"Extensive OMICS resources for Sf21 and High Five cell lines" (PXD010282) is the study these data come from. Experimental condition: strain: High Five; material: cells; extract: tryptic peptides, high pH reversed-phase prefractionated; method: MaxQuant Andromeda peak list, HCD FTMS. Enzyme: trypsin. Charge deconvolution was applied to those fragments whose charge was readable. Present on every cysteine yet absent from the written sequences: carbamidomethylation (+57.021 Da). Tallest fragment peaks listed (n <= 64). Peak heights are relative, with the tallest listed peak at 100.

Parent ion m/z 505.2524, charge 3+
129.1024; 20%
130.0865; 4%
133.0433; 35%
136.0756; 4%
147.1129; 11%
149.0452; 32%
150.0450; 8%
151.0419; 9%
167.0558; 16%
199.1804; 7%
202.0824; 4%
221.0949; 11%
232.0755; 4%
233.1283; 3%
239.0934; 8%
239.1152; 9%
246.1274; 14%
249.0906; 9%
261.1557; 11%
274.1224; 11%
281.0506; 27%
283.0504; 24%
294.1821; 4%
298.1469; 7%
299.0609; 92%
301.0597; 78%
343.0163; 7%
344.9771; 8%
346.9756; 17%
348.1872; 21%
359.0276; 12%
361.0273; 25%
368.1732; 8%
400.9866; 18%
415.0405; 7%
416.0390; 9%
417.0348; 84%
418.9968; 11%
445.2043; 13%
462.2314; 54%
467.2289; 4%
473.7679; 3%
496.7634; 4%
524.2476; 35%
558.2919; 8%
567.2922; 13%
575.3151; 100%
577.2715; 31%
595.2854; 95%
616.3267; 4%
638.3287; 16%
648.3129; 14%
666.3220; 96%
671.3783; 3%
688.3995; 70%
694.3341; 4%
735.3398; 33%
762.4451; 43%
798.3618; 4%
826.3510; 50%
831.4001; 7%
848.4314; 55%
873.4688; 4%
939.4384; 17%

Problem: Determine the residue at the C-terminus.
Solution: Lysine, K.

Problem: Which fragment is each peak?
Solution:
y1 +K: 147.1129
y2 +N: 261.1557
y3 +S: 348.1872
y4 +N: 462.2314
y5 +L: 575.3151
y6 +L: 688.3995
y7 +C: 848.4314
y12(2+): 638.3287
b2 +HT: 239.1152
b4 +LD: 467.2289
b5 +G: 524.2476
b6 +A: 595.2854
b6(2+): 298.1469
b7 +A: 666.3220
b8 +C: 826.3510
b9 +L: 939.4384
y1-H2O: 129.1024
y1-NH3: 130.0865
y4-NH3: 445.2043
y5-NH3: 558.2919
y6-NH3: 671.3783
y7-NH3: 831.4001
b6-H2O: 577.2715
b7-H2O: 648.3129
a6: 567.2922
a8: 798.3618
int. NS: 202.0824
int. AC: 232.0755
int. CL-CO: 246.1274
int. CL: 274.1224
imm(C(cam)): 133.0433

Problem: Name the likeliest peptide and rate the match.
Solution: HTLDGAACLLNSNK
P(correct): 99%

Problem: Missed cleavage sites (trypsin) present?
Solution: Zero missed sites.

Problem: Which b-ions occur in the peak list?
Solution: b2, b4, b5, b6, b7, b8 and b9.

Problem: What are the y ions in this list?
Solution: y1, y2, y3, y4, y5, y6, y7 and y12.

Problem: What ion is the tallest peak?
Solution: It is y5 at m/z 575.3151: the last 5 residues (LNSNK), charge 1+.